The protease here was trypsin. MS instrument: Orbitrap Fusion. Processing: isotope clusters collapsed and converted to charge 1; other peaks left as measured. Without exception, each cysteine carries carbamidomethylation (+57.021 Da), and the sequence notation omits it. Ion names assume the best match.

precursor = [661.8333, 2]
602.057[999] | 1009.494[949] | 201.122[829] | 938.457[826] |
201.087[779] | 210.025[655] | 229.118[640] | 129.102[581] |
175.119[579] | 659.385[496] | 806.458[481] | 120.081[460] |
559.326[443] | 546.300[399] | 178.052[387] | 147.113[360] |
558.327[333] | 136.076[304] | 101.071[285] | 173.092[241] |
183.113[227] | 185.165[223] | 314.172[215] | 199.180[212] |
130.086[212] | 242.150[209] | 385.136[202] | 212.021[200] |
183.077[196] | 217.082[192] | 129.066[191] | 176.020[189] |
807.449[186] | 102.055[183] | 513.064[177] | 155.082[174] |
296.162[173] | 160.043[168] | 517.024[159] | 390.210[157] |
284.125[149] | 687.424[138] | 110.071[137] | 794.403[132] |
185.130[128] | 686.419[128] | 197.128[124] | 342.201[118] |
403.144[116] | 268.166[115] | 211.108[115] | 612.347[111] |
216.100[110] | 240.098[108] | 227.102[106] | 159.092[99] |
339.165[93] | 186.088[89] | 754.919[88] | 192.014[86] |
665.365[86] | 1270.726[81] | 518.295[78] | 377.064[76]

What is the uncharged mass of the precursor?
Result 1321.652 Da; calc: (m/z − 1.00728) × 2.

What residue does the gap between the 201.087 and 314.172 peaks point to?
The gap amounts to 113.085; the matching residue is leucine or isoleucine (L/I) at residue mass 113.084.

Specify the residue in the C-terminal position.
Residue: arginine (R).

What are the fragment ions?
102.055 a1 | 120.081 imm(F) | 173.092 a2 | 175.119 y1 | 183.077 b2-18 | 201.087 b2 | 216.100 int. AGS | 242.150 int. IAG | 296.162 b3-18 | 314.172 b3 | 518.295 y4 | 665.365 y5 | 794.403 y6 | 938.457 y8 | 1009.494 y9

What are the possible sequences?
- EAIAGSEFTLER [very high]

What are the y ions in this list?
y1, y4, y5, y6, y8 and y9.

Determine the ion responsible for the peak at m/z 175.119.
m/z 175.119 is due to y1, that is, the last residue (R), charge 1+.

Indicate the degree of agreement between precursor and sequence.
Using the theoretical m/z of 661.8330, one obtains an error of +0.5 ppm.